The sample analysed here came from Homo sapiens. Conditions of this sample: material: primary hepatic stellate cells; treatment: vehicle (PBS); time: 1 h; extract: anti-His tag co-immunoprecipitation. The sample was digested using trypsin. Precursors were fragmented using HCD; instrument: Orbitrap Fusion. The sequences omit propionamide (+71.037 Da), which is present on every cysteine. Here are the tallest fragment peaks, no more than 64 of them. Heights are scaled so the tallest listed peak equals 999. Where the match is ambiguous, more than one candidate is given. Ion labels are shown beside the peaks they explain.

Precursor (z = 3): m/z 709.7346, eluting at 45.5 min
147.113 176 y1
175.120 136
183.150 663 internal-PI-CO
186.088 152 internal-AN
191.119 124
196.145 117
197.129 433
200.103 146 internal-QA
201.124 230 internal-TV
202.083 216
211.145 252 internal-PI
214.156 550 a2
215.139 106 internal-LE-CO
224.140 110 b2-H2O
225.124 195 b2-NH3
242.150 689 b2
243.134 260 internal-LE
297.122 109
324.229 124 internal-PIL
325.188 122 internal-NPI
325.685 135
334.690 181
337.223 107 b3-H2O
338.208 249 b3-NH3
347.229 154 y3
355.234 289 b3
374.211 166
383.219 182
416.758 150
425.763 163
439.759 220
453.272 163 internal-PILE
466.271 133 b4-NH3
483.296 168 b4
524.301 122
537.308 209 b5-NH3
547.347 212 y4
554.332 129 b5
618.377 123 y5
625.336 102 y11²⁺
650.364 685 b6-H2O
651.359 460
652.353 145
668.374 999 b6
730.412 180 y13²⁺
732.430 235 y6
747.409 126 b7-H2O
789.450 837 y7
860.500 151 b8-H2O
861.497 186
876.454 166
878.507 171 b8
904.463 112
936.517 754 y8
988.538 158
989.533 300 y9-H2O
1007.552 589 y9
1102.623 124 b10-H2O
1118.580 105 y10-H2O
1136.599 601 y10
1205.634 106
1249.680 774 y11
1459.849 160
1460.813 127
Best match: QLLQANPILEAFGNAK[Lactyl]TVK (moderate, 75%)